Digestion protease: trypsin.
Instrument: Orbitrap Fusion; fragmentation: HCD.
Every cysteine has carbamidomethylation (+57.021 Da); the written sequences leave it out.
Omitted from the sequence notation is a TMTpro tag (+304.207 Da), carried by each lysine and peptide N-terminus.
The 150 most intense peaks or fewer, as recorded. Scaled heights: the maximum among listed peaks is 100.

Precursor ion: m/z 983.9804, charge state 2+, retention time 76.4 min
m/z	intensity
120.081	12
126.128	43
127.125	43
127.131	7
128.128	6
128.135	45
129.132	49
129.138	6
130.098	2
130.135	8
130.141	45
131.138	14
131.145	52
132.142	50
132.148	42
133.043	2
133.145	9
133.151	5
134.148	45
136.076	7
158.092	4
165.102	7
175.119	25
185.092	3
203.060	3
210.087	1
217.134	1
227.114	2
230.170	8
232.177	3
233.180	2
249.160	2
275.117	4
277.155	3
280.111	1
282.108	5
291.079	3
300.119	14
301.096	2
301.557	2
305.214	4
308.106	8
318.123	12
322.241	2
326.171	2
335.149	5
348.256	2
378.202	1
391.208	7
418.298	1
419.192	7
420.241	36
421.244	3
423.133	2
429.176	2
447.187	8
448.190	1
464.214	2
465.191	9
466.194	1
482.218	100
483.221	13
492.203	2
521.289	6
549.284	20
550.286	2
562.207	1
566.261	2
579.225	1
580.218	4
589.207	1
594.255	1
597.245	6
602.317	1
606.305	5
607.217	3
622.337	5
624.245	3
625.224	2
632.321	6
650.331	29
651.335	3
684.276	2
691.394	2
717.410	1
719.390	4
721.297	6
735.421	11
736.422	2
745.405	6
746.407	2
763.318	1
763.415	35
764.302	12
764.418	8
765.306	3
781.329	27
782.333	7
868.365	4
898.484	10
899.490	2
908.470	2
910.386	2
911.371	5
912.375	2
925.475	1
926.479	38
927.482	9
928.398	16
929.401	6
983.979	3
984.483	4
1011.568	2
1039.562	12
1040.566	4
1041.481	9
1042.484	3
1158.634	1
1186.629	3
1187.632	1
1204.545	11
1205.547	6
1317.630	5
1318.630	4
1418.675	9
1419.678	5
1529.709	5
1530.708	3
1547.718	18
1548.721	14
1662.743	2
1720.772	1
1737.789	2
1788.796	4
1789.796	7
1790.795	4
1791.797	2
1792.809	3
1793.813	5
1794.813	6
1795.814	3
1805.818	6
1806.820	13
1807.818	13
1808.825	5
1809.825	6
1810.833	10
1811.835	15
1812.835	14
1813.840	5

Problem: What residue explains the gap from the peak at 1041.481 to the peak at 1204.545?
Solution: Taking the difference yields 163.064, in agreement with tyrosine (Y), residue mass 163.063.

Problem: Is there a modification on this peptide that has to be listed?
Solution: No.

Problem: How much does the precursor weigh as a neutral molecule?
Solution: 1965.946 Da [(m/z − 1.00728) × 2].

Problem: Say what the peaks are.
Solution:
- y1 +R, 175.12
- y2 +C, 335.15
- y3 +F, 482.22
- y4 +D, 597.25
- y5 +S, 684.28
- y6 +P, 781.33
- y7 +F, 928.40
- y8 +I, 1041.48
- y9 +Y, 1204.55
- y10 +L, 1317.63
- y11 +T, 1418.68
- y12 +E, 1547.72
- b1 +D, 420.24
- b2 +E, 549.28
- b3 +T, 650.33
- b4 +L, 763.42
- b5 +Y, 926.48
- b6 +I, 1039.56
- b7 +F, 1186.63
- y1-NH3, 158.09
- y2-NH3, 318.12
- y3-NH3, 465.19
- y4-NH3, 580.22
- y6-H2O, 763.32
- y6-NH3, 764.30
- y7-H2O, 910.39
- y7-NH3, 911.37
- y12-H2O, 1529.71
- b3-H2O, 632.32
- b4-H2O, 745.41
- b5-H2O, 908.47
- a2, 521.29
- a3, 622.34
- a4, 735.42
- a5, 898.48
- a6, 1011.57
- a7, 1158.63
- parent^2, 983.98
- internal PS, 185.09
- internal LY-CO, 249.16
- internal LY, 277.16
- internal FC-CO, 280.11
- internal PSD-H2O, 282.11
- internal PSD, 300.12
- internal FC, 308.11
- internal TLY, 378.20
- internal DFC, 423.13
- internal FPSD, 447.19
- internal PSDFC, 607.22
- imm(F), 120.08
- imm(C(cam)), 133.04
- imm(Y), 136.08
- intact tag, 305.21
- reporter ion, 126.13
- reporter ion, 127.13
- reporter ion, 127.13
- reporter ion, 128.13
- reporter ion, 128.14
- reporter ion, 129.13
- reporter ion, 129.14
- reporter ion, 130.14
- reporter ion, 130.14
- reporter ion, 131.14
- reporter ion, 131.15
- reporter ion, 132.14
- reporter ion, 132.15
- reporter ion, 133.15
- reporter ion, 133.15
- reporter ion, 134.15
- b1 M+1, 421.24
- internal FPSD M+1, 448.19
- y3-NH3 M+1, 466.19
- y3 M+1, 483.22
- b2 M+1, 550.29
- b3 M+1, 651.34
- a4 M+1, 736.42
- b4-H2O M+1, 746.41
- b4 M+1, 764.42
- y6-NH3 M+1, 765.31
- y6 M+1, 782.33
- a5 M+1, 899.49
- y7-NH3 M+1, 912.38
- b5 M+1, 927.48
- y7 M+1, 929.40
- parent^2 M+1, 984.48
- b6 M+1, 1040.57
- y8 M+1, 1042.48
- b7 M+1, 1187.63
- y9 M+1, 1205.55
- y10 M+1, 1318.63
- y11 M+1, 1419.68
- y12-H2O M+1, 1530.71
- y12 M+1, 1548.72

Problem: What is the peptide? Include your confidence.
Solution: DETLYIFPSDFCR [confident]

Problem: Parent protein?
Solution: Lysosome membrane protein 2 (Scarb2, P27615), residues 263 to 275.

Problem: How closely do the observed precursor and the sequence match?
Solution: Against the calculated m/z of 983.9806, the error is -0.2 ppm.

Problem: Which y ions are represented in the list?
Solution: y1, y2, y3, y4, y5, y6, y7, y8, y9, y10, y11 and y12.

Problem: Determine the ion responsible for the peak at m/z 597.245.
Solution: m/z 597.245: y4, the last 4 residues (DFCR), charge 1+.